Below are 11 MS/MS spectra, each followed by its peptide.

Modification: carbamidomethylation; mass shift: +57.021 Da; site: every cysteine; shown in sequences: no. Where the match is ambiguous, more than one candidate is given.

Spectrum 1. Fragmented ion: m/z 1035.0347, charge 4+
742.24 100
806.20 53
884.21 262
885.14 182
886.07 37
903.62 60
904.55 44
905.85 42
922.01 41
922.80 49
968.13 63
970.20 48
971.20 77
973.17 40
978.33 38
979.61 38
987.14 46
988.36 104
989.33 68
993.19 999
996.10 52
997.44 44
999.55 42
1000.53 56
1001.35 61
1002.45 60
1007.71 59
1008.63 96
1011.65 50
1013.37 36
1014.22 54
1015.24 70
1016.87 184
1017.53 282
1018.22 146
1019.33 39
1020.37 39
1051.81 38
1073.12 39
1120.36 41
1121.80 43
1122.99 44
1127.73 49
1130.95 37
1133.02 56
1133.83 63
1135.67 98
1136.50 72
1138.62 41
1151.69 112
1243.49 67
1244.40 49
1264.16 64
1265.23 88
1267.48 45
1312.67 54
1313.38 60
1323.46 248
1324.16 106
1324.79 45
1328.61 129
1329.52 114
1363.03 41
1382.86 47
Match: AVPPPVAVKEEVVVVEEEVVVEEAKPTFSFGGFFSGFGK (highly likely, 90%)
Formula: C195H294N42O57
Intensity explained: 11%
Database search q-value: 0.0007
Peak assignments: 742.24 [y14++], 988.36 [b10+], 989.33 [b10+ 13C], 1323.46 [y37+++], 1328.61 [b25++]

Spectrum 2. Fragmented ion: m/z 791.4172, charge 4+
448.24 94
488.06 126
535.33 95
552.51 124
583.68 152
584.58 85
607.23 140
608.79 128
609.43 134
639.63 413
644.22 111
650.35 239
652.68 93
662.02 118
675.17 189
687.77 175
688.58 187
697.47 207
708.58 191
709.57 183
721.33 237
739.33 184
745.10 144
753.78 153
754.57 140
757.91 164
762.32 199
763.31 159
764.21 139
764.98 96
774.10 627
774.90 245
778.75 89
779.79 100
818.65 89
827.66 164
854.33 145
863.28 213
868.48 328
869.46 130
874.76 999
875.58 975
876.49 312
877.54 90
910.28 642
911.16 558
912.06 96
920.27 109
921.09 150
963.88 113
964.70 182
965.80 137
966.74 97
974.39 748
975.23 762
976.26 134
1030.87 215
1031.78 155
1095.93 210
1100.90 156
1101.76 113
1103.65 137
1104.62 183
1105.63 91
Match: LCEPVYLVEIQAPEQALGGIYSTLNTKR (highly likely, 90%)
Formula: C141H228N36O44S
Intensity explained: 22%
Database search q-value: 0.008
Peak assignments: 762.32 [b6+], 874.76 [y16++], 910.28 [y17++], 921.09 [b16++ or y25+++], 974.39 [y18++ or b8+], 1030.87 [y19++], 1103.65 [b9+]

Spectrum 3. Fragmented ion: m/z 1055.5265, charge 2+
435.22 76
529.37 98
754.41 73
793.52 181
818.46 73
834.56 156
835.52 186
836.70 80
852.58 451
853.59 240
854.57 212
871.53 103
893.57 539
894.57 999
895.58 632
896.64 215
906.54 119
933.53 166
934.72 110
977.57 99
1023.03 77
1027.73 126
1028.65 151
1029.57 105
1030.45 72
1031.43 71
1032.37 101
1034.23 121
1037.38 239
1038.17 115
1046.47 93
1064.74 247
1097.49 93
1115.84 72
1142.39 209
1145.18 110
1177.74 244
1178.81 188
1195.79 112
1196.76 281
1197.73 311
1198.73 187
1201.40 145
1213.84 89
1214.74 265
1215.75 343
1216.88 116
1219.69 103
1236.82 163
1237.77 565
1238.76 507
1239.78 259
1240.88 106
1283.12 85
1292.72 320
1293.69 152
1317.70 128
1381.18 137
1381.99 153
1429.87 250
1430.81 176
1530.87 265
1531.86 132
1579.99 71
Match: GFFEVTHDISALTAADFLR (almost certain, 99%)
Formula: C97H144N24O29
Intensity explained: 25%
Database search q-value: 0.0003
Peak assignments: 435.22 [y3+], 793.52 [y7+], 818.46 [b7+], 906.54 [y8+], 933.53 [b8+], 934.72 [b8+ 13C], 977.57 [y9+], 1028.65 [b9-H2O+], 1029.57 [b9-H2O+ 13C], 1064.74 [y10+], 1177.74 [y11+], 1178.81 [y11+ 13C], 1292.72 [y12+], 1293.69 [y12+ 13C], 1317.70 [b12+], 1429.87 [y13+], 1430.81 [y13+ 13C], 1530.87 [y14+], 1531.86 [y14+ 13C]

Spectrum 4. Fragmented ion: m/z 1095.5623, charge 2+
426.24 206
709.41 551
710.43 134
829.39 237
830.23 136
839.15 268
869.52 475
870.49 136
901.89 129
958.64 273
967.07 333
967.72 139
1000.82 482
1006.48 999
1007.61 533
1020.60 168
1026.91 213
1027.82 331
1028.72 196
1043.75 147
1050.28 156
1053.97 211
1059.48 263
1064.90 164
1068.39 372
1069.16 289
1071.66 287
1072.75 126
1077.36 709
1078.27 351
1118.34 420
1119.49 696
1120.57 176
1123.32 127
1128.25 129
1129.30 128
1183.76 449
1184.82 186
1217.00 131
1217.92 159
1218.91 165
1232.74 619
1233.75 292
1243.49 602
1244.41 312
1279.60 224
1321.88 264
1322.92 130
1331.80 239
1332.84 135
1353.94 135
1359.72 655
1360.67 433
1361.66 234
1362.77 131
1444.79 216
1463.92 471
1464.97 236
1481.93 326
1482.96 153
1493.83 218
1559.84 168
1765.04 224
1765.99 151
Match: SGLPYLDLVLLHCPGEPGPR (almost certain, 99%)
Formula: C99H156N26O28S
Intensity explained: 47%
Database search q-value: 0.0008
Peak assignments: 426.24 [y4+], 709.41 [y7+], 710.43 [y7+ 13C], 869.52 [y8+], 870.49 [y8+ 13C], 958.64 [b9+], 967.07 [y17++], 1006.48 [y9+], 1007.61 [y9+ 13C], 1071.66 [b10+], 1072.75 [b10+ 13C], 1119.49 [y10+], 1120.57 [y10+ 13C], 1232.74 [y11+], 1233.75 [y11+ 13C], 1321.88 [b12+], 1322.92 [b12+ 13C], 1331.80 [y12+], 1332.84 [y12+ 13C], 1444.79 [y13+], 1463.92 [b13-H2O+], 1464.97 [b13-H2O+ 13C], 1481.93 [b13+], 1482.96 [b13+ 13C], 1559.84 [y14+], 1765.04 [b16+], 1765.99 [b16+ 13C]

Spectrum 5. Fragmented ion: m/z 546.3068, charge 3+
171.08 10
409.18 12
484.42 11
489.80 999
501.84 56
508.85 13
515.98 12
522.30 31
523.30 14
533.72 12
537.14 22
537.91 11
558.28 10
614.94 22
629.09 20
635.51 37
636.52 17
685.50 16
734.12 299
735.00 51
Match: GLPLEHQQVILAYR (almost certain, 99%)
Formula: C75H121N21O20
Intensity explained: 89%
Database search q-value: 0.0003
Peak assignments: 171.08 [b2+], 489.80 [y12+++], 501.84 [b9++], 522.30 [y4+], 523.30 [y4+ 13C], 614.94 [b11++], 635.51 [y5+], 636.52 [y5+ 13C], 734.12 [y12++]

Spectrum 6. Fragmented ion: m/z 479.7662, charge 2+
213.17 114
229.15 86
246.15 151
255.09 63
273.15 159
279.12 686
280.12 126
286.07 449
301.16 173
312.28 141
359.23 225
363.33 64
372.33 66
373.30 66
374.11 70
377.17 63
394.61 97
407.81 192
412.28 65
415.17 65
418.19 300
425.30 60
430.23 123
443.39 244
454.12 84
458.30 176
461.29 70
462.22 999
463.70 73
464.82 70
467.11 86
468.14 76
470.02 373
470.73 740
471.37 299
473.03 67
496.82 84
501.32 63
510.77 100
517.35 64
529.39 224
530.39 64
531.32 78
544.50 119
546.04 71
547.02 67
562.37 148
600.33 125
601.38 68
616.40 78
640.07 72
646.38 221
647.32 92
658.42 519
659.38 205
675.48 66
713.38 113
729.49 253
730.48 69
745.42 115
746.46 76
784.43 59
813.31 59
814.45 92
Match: GSGVEAVLAR (almost certain, 99%)
Formula: C40H71N13O14
Intensity explained: 34%
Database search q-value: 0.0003
Peak assignments: 229.15 [y2-NH3+], 246.15 [y2+], 273.15 [a4+], 301.16 [b4+], 359.23 [y3+], 407.81 [y8++], 412.28 [b5-H2O+], 430.23 [b5+], 458.30 [y4+], 470.73 [precursor-H2O++], 501.32 [b6+], 529.39 [y5+], 530.39 [y5+ 13C], 600.33 [b7+], 658.42 [y6+], 659.38 [y6+ 13C], 713.38 [b8+], 784.43 [b9+], 814.45 [y8+]

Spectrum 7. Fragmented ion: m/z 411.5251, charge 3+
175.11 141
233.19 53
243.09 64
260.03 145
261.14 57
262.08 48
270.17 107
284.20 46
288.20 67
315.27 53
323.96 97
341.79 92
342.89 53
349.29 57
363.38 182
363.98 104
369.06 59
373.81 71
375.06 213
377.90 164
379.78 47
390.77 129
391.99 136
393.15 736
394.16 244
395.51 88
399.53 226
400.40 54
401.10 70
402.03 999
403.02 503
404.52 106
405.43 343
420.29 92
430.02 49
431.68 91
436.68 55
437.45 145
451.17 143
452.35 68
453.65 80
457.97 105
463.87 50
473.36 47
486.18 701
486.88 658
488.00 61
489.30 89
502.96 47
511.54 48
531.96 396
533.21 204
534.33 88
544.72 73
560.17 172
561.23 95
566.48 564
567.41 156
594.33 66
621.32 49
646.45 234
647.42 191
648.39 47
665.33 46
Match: [Gln->pyro-Glu]-QGYVHDVFER (highly likely, 95%)
Formula: C56H77N15O17
Intensity explained: 19%
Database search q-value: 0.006
Peak assignments: 175.11 [y1+], 391.99 [b7++], 402.03 [y6++], 405.43 [precursor-H2O+++], 451.17 [y3+], 533.21 [y8++ or y4-NH3+]

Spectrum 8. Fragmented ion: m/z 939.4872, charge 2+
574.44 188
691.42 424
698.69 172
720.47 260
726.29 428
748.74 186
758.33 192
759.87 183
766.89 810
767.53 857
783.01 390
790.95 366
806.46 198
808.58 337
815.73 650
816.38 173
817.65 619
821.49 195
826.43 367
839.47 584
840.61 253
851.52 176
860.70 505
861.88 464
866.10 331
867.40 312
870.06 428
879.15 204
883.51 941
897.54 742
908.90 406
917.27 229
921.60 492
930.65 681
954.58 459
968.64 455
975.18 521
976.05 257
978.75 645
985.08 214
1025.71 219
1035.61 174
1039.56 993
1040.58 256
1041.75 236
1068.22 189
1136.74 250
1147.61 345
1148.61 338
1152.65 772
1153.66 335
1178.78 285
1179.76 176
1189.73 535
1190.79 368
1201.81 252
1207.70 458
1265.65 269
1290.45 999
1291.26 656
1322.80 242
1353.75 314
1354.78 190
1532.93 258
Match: FPTPLDATTKDNVFVGR (almost certain, 99%)
Formula: C85H132N22O26
Intensity explained: 17%
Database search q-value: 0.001
Peak assignments: 691.42 [y6+], 766.89 [y14++], 806.46 [y7+], 817.65 [y15++], 866.10 [y16++], 930.65 [precursor-H2O++], 1035.61 [y9+], 1136.74 [y10+], 1207.70 [y11+], 1322.80 [y12+], 1532.93 [y14+]

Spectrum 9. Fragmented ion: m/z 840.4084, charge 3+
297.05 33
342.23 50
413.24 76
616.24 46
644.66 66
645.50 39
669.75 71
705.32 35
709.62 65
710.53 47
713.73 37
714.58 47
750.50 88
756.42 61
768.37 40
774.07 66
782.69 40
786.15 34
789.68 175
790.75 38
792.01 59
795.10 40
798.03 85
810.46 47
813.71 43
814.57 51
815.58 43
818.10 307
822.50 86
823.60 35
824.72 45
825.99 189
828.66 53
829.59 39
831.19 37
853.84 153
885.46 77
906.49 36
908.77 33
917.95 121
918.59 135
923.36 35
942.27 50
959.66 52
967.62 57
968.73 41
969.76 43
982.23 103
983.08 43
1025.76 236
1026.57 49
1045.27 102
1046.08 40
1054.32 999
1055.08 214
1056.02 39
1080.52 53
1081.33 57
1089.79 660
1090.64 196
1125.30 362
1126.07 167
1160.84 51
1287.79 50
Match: GAAAAAGSQEAGPAAGGEGGELPVPDRR (highly likely, 90%)
Formula: C103H167N35O39
Intensity explained: 57%
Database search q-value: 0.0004
Peak assignments: 342.23 [b5+], 413.24 [b6+], 705.32 [y14++], 750.50 [y24+++], 789.68 [y16++], 798.03 [y26+++], 814.57 [b10+], 818.10 [y17++], 853.84 [y18++], 885.46 [b11+], 917.95 [y19++], 982.23 [y20++], 1025.76 [y21++], 1045.27 [y22-H2O++], 1054.32 [y22++], 1089.79 [y23++], 1125.30 [y24++], 1160.84 [y25++]

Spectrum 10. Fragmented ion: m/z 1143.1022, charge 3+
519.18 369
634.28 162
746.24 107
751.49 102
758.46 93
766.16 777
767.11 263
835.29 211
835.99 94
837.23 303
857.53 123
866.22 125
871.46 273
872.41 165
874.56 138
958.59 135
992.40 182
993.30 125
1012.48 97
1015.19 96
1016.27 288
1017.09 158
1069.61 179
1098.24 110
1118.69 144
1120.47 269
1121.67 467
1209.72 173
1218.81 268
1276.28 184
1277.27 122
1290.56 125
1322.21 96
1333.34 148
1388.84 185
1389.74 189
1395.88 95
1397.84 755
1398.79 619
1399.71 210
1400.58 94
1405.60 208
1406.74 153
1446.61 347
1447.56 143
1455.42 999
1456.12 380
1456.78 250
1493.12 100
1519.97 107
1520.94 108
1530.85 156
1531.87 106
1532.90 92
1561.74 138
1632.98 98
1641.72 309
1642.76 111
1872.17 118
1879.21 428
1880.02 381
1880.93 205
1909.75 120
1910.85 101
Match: ISENGKELSCDDGIDNDCDGLQDNEDPDCQ (almost certain, 99%)
Formula: C131H203N39O63S3
Intensity explained: 39%
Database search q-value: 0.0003
Peak assignments: 519.18 [y4+], 634.28 [y5+], 746.24 [y6-NH3+], 758.46 [b7+], 871.46 [b8+], 872.41 [b8+ 13C], 874.56 [b16++], 958.59 [b9+], 992.40 [y8+], 993.30 [y8+ 13C], 1069.61 [b19++], 1098.24 [b20++], 1120.47 [y9+], 1209.72 [b22-H2O++], 1218.81 [b22++], 1276.28 [b23++], 1290.56 [y11+], 1333.34 [b24++], 1397.84 [b25++], 1405.60 [b13+ or y12+], 1455.42 [b26++], 1909.75 [y16+], 1910.85 [y16+ 13C]

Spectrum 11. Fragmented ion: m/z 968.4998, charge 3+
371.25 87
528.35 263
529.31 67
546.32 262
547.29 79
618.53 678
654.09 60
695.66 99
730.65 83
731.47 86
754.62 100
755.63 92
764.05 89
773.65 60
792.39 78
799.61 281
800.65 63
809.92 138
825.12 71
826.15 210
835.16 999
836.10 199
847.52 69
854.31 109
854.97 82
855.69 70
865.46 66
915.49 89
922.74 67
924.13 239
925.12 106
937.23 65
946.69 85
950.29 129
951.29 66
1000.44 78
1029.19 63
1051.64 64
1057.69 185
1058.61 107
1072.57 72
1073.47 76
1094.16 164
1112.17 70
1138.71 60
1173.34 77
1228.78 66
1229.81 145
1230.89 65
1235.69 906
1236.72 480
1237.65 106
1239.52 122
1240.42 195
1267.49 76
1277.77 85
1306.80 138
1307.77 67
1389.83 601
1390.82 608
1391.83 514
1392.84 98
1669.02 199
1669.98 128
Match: SPLGRPAPAPIPEDGAAAPPADGLGAADPVR (highly likely, 90%)
Formula: C127H203N37O41
Intensity explained: 47%
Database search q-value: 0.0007
Peak assignments: 371.25 [y3+], 618.53 [y13++], 654.09 [y14++], 764.05 [b16++], 799.61 [b17++], 826.15 [b18-H2O++], 835.16 [b18++], 847.52 [b9+], 855.69 [y9+], 924.13 [y20++], 1029.19 [y22++], 1057.69 [b11+], 1058.61 [b11+ 13C], 1235.69 [y13+], 1236.72 [y13+ 13C], 1267.49 [b28++], 1306.80 [y14+], 1307.77 [y14+ 13C], 1669.02 [b18+], 1669.98 [b18+ 13C]

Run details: The biological material was derived from Chlamydomonas reinhardtii. Sample details: run type: fraction series; strain: UTEX 2337 (cell wall-less); material: whole cells; extract: nuclear extract (CelLytic PN kit); method: size exclusion fractionation (BioSep-SEC-s4000), Orbitrap Fusion; fraction: 34. Digest: trypsin. Fragment m/z values are accurate only to about 0.5.